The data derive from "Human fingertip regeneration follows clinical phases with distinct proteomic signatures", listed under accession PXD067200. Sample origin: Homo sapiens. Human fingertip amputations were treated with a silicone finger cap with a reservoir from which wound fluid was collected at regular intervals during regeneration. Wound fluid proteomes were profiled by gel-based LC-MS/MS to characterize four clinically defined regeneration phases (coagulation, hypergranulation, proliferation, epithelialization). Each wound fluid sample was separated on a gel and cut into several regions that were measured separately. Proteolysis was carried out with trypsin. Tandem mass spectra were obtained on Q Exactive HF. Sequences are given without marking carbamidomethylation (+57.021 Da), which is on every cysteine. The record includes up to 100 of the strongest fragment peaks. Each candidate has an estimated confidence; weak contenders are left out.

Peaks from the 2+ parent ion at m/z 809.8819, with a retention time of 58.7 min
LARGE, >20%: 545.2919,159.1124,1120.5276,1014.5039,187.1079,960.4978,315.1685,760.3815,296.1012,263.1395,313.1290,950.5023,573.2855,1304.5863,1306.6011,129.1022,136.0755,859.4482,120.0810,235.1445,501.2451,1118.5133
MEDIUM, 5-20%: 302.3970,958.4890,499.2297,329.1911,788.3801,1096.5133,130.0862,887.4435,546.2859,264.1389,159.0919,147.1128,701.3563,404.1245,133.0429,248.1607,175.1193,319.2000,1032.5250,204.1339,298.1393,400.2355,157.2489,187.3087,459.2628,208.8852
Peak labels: 147.1128 y1, 248.1607 y2, 319.2000 y3, 545.2919 y5, 788.3801 y7, 887.4435 y8, 958.4890 y9, 1118.5133 y10, 1304.5863 y11, 187.1079 b2, 315.1685 b3, 501.2451 b4, 129.1022 y1-H2O, 130.0862 y1-NH3, 298.1393 b3-NH3, 159.1124 a2, 133.0429 immonium C(cam), 159.0919 immonium W
Likeliest peptide: SVQWCAVS(fo)QPEATK - possible, 60%
Precursor neutral mass: 1617.749 Da